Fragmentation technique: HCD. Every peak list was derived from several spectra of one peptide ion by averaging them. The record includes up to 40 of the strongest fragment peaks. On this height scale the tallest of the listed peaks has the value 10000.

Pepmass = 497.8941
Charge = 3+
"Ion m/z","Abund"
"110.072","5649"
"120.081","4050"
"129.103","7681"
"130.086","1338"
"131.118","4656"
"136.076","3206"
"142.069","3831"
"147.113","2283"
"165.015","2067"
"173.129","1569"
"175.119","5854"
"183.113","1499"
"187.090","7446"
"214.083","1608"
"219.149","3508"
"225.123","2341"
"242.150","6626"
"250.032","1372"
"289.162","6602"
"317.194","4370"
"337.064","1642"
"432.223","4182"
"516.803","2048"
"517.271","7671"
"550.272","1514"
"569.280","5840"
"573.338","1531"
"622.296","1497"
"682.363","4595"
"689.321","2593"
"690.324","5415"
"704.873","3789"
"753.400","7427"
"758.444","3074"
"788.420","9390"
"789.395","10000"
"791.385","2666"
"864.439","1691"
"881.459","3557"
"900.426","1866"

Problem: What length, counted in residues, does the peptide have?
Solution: 14 residues.

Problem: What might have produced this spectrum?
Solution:
#1 LC(+31.99)GSSMQALHDAAR: firm

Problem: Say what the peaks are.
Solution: 110.072 is immonium H; 175.119 is y1; 317.194 is y3; 432.223 is y4; 550.272 is y10++; 569.280 is y5; 622.296 is y12++; 682.363 is y6; 753.400 is y7; 864.439 is y8-NH3; 881.459 is y8

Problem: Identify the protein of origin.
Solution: 3-ketoacyl-CoA thiolase FadA (fadA, P21151), residues 90 to 103.

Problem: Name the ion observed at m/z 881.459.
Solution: Peak m/z 881.459 -> y8: the last 8 residues (QALHDAAR), charge 1+.

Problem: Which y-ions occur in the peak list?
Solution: y1, y3, y4, y5, y6, y7, y8, y10 and y12.